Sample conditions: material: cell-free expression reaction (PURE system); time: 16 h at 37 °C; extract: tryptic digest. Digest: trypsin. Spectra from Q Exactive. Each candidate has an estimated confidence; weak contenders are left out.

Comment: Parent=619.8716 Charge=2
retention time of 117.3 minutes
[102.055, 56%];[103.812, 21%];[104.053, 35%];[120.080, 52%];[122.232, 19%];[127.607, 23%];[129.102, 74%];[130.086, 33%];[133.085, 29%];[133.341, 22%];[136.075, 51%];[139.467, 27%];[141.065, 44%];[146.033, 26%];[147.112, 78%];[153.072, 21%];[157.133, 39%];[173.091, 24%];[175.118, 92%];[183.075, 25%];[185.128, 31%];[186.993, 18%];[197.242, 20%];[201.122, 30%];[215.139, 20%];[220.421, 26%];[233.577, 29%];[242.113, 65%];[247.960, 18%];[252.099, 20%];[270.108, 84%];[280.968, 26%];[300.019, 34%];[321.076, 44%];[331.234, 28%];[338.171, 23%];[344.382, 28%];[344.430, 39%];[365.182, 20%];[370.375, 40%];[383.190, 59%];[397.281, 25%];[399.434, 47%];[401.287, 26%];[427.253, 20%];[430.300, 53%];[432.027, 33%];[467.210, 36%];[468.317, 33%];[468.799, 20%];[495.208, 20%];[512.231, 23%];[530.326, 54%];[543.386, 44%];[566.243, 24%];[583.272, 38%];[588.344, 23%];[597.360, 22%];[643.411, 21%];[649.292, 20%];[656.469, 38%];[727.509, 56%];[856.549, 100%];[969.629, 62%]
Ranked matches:
- (+26.02)-ENLEALLVALK, probable
Calculated monoisotopic mass: 1237.7282 Da
Error: +0.4 ppm
Bond coverage: 8 of 10
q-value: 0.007
From protein: Large ribosomal subunit protein uL1 (rplA, P0A7L2)
Residues: 187-197
Neutral mass: 1237.729 Da
Stretches of unproven order: E1-N2, A9-L10
What each peak is: imm. E (102.055), y1-H2O (129.102), y1-NH3 (130.086), y1 (147.112), a2 (242.113), b2-H2O (252.099), b2 (270.108), y3 (331.234), b3-H2O (365.182), b3 (383.190), internal ALLV (397.281), internal LEAL (427.253), y4 (430.300), b4-NH3 (495.208), b4 (512.231), y5 (543.386), b5-NH3 (566.243), b5 (583.272), y6 (656.469), y7 (727.509), y8 (856.549), y9 (969.629)